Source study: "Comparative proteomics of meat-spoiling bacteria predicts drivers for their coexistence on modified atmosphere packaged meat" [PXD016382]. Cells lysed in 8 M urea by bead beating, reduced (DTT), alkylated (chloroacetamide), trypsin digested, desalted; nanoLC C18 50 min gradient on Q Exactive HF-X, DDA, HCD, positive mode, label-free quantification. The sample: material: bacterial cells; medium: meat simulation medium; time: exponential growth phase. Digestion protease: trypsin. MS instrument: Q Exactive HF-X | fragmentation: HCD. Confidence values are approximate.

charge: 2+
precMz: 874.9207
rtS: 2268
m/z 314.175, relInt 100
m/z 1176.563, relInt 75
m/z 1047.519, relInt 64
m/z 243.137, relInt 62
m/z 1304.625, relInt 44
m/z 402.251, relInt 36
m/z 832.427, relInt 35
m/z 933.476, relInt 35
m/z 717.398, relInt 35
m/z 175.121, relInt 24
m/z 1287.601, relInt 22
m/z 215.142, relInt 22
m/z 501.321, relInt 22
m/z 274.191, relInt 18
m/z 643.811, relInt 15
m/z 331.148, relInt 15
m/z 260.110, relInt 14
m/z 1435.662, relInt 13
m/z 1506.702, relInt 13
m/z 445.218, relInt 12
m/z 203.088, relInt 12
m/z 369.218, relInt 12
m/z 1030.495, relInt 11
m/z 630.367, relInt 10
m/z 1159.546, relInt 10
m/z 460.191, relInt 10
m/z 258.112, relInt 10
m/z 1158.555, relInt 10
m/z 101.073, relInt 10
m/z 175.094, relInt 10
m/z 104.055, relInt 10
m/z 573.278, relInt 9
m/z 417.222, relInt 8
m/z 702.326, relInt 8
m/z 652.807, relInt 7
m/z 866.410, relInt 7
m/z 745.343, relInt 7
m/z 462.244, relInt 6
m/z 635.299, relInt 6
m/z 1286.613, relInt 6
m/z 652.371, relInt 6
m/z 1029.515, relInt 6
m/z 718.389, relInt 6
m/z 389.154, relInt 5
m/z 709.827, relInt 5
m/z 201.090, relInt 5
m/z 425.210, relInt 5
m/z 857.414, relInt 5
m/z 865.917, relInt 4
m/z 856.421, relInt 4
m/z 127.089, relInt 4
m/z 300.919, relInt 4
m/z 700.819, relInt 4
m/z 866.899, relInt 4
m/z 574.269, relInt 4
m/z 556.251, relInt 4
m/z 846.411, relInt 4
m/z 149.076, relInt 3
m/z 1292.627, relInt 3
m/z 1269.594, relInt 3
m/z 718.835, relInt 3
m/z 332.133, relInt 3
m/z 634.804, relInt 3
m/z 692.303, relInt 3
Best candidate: LEAMQENTDSEVQVR
Reliability: 99%
Other contenders: none in contention
Modified residues: none | Elemental formula: C70H117N21O29S | Theoretical neutral mass: 1747.8047 Da | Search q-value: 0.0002 | Organism: Carnobacterium maltaromaticum
Fragment assignments:
101.073,Imm-Q
104.055,Imm-M
175.094,int. AM-CO
175.121,y1
201.090,int. EA
203.088,int. AM
215.142,a2
243.137,b2
258.112,int. QE
260.110,int. MQ
274.191,y2
314.175,b3
331.148,int. AMQ
332.133,int. EAM
389.154,int. MQE
402.251,y3
417.222,a4
445.218,b4
460.191,int. EAMQ
501.321,y4
556.251,b5-NH3
573.278,b5
630.367,y5
643.811,y11-H2O++
702.326,b6
709.827,y12-NH3++
717.398,y6
745.343,y13-NH3++
832.427,y7
865.917,prec-H2O++
866.410,prec-NH3++
933.476,y8
1029.515,y9-H2O
1030.495,y9-NH3
1047.519,y9
1158.555,y10-H2O
1159.546,y10-NH3
1176.563,y10
1286.613,y11-H2O
1287.601,y11-NH3
1304.625,y11
1435.662,y12
1506.702,y13